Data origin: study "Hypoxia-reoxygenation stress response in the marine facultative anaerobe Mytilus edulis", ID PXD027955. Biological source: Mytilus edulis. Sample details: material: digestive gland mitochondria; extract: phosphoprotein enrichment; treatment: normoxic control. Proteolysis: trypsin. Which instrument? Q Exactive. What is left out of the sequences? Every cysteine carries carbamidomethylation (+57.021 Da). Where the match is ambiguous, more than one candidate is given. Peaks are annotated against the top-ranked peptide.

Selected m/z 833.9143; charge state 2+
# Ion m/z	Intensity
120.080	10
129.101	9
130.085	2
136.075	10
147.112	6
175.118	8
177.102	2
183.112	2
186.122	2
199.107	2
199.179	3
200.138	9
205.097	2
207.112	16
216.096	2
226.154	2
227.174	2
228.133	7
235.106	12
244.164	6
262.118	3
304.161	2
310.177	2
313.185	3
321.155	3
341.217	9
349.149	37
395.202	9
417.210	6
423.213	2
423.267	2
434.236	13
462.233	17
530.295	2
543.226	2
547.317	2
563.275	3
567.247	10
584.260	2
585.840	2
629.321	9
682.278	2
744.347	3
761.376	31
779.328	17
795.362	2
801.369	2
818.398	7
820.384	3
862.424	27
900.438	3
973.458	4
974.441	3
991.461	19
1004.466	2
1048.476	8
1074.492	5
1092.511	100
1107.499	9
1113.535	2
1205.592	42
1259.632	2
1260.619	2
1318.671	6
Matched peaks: 175.118 y1+, 434.236 y4+, 563.275 y5+, 761.376 y7+, 862.424 y8+, 991.461 y9+, 1092.511 y10+, 1205.592 y11+, 1318.671 y12+, 235.106 b2+, 349.149 b3+, 462.233 b4+, 417.210 y4-NH3+, 744.347 y7-NH3+, 973.458 y9-H2O+, 974.441 y9-NH3+, 1074.492 y10-H2O+, 207.112 a2+, 321.155 a3+, 199.107 internal TP, 199.179 internal LI-CO, 200.138 internal NL-CO, 227.174 internal LI, 228.133 internal NL, 262.118 internal FN, 341.217 internal NLI, 120.080 F immonium
Sequences that fit:
  SFNLITETPTETASR 0.99
Mods: none
Formula: C71H115N19O27
Calculated monoisotopic mass: 1665.8210 Da
Precursor error: -4.2 ppm
Bond coverage: 10 of 14
Protein's organism: Mytilus edulis
Neutral mass: 1665.814 Da
Order not shown by the fragments: S1-F2, P9-T10, T12-S14